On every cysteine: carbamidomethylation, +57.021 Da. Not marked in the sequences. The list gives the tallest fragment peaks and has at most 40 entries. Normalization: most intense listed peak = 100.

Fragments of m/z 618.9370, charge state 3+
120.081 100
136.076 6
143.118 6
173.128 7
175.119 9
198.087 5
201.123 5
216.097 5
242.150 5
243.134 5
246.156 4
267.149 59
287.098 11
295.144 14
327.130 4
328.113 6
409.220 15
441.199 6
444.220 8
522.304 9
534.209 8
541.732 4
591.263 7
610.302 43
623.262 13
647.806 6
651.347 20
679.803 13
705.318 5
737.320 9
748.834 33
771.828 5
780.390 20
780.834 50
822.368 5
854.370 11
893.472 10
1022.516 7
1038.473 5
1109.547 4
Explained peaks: imm F = 120.081, imm Y = 136.076, y1 = 175.119, a2 = 267.149, b2 = 295.144, y9^2 = 541.732, y10-CH4SO^2 = 591.263, y10^2 = 623.262, y11-CH4SO^2 = 647.806, y11^2 = 679.803, y12-CH4SO^2 = 705.318, y12^2 = 737.320, y13-CH4SO^2 = 748.834, y13-H2O^2 = 771.828, y13^2 = 780.834, y14-CH4SO^2 = 822.368, y14^2 = 854.370
Likeliest peptide: FFSDIYSSADEDM(+15.99)RR
Est. probability: 99%
Calculated mass: 1853.7890 Da
Error: +0.1 ppm
Intensity explained: 62%
Bonds covered: 7 of 14
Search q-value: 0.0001
From protein: Protein SGT1 homolog B (SGT1B, Q9SUT5)
Precursor neutral mass: 1853.789 Da
Likely co-fragmented peptide: QSELEEIYAR (2+), giving b2 = 216.097, y2 = 246.156, y3 = 409.220, y4 = 522.304, y5 = 651.347, y6 = 780.390, y7 = 893.472, y8 = 1022.516, y9 = 1109.547

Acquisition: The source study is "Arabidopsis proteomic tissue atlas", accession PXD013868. The sample was taken from Arabidopsis thaliana. Experimental condition: strain: Columbia-0; genotype: wild type. The protease here was trypsin. Tandem mass spectra were obtained on Q Exactive HF by means of HCD fragmentation.